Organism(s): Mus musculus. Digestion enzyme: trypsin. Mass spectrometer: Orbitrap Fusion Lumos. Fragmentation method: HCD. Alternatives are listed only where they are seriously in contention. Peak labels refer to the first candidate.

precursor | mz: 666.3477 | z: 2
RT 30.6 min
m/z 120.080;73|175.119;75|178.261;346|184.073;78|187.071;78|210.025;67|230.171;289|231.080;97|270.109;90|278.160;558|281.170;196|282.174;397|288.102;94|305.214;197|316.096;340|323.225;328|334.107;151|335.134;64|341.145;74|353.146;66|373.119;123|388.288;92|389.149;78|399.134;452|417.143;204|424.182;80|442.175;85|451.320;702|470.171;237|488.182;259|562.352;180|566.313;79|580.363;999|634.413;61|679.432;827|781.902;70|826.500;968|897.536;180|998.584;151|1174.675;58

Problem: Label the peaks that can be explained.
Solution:
120.080 Imm-F
187.071 b2
270.109 b3-CH4SO
305.214 whole tag
316.096 b3-H2O
334.107 b3
417.143 b4-H2O
451.320 y1
488.182 b5-H2O
562.352 y2-H2O
580.363 y2
679.432 y3
826.500 y4
897.536 y5
998.584 y6

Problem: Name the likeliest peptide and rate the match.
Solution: EGM[Oxidation]TAFVEK[TMTpro]
Certainty: 99%

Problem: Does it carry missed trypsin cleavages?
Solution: No site was missed.

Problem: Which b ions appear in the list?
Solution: b2 and b3.

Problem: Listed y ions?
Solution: y1, y2, y3, y4, y5 and y6.

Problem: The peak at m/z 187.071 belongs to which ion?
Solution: m/z 187.071 is b2: the first 2 residues (EG), charge 1+.